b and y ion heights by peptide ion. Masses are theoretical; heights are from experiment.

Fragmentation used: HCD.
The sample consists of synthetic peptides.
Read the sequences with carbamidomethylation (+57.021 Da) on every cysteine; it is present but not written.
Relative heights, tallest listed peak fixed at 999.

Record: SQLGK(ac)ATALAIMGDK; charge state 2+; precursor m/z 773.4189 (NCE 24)
216.098,769 [b2] 319.161,100 [y3] 329.182,330 [b3] 386.203,50 [b4] 450.202,240 [y4]
556.309,270 [b5] 563.286,170 [y5] 580.821,40 [y11 2+] 609.332,40 [y12 2+] 627.346,160 [b6]
634.323,210 [y6] 665.874,659 [y13 2+] 728.394,30 [b7] 747.407,190 [y7] 799.431,50 [b8]
818.444,210 [y8] 912.515,60 [b9] 919.492,549 [y9] 983.552,50 [b10] 990.529,999 [y10]
1160.634,330 [y11] 1217.656,809 [y12] 1330.740,470 [y13]

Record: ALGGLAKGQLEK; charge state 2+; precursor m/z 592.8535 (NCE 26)
147.113,230 [y1] 185.128,180 [b2] 242.150,30 [b3] 276.155,90 [y2] 299.171,170 [b4]
389.239,30 [y3] 412.255,110 [b5] 443.771,30 [y8 2+] 472.282,150 [y9 2+] 483.293,110 [b6]
500.793,999 [y10 2+] 557.335,280 [y11 2+] 574.320,250 [y5] 611.388,30 [b7] 702.414,210 [y6]
773.452,400 [y7] 796.468,80 [b9] 886.536,90 [y8] 909.552,130 [b10] 943.557,50 [y9]
1000.579,629 [y10] 1038.594,220 [b11]

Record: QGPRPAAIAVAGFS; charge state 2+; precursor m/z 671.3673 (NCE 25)
253.118,260 [y2] 310.140,70 [y3] 381.177,180 [y4] 396.230,100 [b8 2+] 431.748,999 [b9 2+]
439.241,10 [b4] 480.245,60 [y5] 481.283,879 [b10 2+] 516.801,699 [b11 2+] 545.312,959 [b12 2+]
551.282,40 [y6] 607.331,10 [b6] 618.846,70 [b13 2+] 678.368,40 [b7] 791.452,150 [b8]
862.489,450 [b9] 961.558,380 [b10] 1032.595,240 [b11] 1089.616,430 [b12]

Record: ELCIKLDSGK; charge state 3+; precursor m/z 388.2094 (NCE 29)
147.113,310 [y1] 203.600,10 [y4 2+] 204.134,290 [y2] 291.166,999 [y3] 324.190,360 [y6 2+]
380.732,250 [y7 2+] 406.193,609 [y4] 460.747,919 [y8 2+] 517.289,80 [y9 2+] 519.277,989 [y5]
647.372,769 [y6] 760.456,120 [y7]

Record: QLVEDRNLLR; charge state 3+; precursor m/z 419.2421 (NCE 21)
175.119,20 [y1] 242.150,30 [b2] 288.203,40 [y2] 336.219,70 [y5 2+] 393.733,390 [y6 2+]
401.287,10 [y3] 458.254,999 [y7 2+] 507.788,879 [y8 2+] 515.330,10 [y4] 564.330,110 [y9 2+]